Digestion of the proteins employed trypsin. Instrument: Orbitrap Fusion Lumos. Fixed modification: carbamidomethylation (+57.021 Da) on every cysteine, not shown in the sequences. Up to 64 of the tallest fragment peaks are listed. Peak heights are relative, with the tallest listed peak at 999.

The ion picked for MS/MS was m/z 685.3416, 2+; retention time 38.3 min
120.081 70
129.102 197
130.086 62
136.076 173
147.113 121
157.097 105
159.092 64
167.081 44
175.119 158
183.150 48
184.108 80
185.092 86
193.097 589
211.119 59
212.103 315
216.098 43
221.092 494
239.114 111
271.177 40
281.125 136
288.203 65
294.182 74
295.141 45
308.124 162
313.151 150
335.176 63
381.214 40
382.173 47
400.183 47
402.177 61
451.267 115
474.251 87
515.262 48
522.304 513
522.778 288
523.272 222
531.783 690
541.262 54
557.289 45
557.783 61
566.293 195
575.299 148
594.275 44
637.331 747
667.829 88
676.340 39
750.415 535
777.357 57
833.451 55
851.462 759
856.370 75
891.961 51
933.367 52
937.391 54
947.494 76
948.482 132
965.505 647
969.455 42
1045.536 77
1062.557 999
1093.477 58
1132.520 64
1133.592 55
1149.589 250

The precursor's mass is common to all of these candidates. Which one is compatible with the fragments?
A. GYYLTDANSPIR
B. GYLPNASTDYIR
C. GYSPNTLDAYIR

GYSPNTLDAYIR (C). A count of matched b and y ions gives 5 for A, 7 for B and 14 for C.

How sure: secure, 99%
Peak assignments: y1+ +R 175.119, y2+ +I 288.203, y3+ +Y 451.267, y4+ +A 522.304, y5+ +D 637.331, y6+ +L 750.415, y7+ +T 851.462, y8+ +N 965.505, y9+ +P 1062.557, y9++ 531.783, y10+ +S 1149.589, y10++ 575.299, b2+ +GY 221.092, b3+ +S 308.124, y2-NH3+ 271.177, y7-H2O+ 833.451, y8-H2O+ 947.494, y8-NH3+ 948.482, y8-H2O++ 474.251, y9-NH3+ 1045.536, y9-H2O++ 522.778, y9-NH3++ 523.272, y10-H2O++ 566.293, a2+ 193.097, precursor-H2O++ 676.340, int(SP-CO) 157.097, int(SP-H2O) 167.081, int(PN-CO) 184.108, int(SP) 185.092, int(PN) 212.103, int(NT) 216.098, int(PNT-H2O) 295.141, int(PNT) 313.151, int(SPNT) 400.183, int(PNTLD) 541.262, Imm-Y 136.076